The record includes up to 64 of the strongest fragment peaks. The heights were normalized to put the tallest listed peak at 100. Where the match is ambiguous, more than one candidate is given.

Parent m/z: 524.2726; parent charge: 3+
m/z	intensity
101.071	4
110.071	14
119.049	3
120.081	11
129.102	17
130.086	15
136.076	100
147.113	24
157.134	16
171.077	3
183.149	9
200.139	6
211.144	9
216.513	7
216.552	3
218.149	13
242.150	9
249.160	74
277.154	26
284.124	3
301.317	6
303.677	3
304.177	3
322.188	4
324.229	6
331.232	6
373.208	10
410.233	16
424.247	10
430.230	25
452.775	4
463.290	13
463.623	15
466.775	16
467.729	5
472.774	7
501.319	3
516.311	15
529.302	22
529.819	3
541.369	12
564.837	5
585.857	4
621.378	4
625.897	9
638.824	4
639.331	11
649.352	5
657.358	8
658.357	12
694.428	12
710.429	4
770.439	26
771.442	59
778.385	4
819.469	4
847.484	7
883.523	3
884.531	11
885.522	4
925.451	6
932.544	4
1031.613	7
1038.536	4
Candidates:
1. YLQQIFESQRMK, probability 0.99
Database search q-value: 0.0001
Taxon: Mus musculus
Precursor neutral mass: 1569.796 Da
Order not fixed by the main ion series: Y1-L2, E7-M11
Identified fragments: 147.113 [y1] | 778.385 [y6] | 925.451 [y7] | 1038.536 [y8] | 277.154 [b2] | 129.102 [y1-H2O] | 130.086 [y1-NH3] | 638.824 [b10-NH3(2+)] | 249.160 [a2] | 101.071 [imm. Q] | 120.081 [imm. F] | 136.076 [imm. Y]
Another precursor seems to contribute: ALHQRVNIVPILAK [z=3] - 218.149 [y2] | 322.188 [b3] | 331.232 [y3] | 541.369 [y5] | 932.544 [b8] | 1031.613 [b9]

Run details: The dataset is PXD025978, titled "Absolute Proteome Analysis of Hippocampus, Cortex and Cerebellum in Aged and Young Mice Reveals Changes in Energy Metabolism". Biological source: Mus musculus. Sample details: strain: C57BL/10J; extract: SDS lysate, MED FASP LysC and trypsin digest. Cleavage enzyme: trypsin. For these measurements the instrument was Q Exactive HF and fragmentation was done by HCD.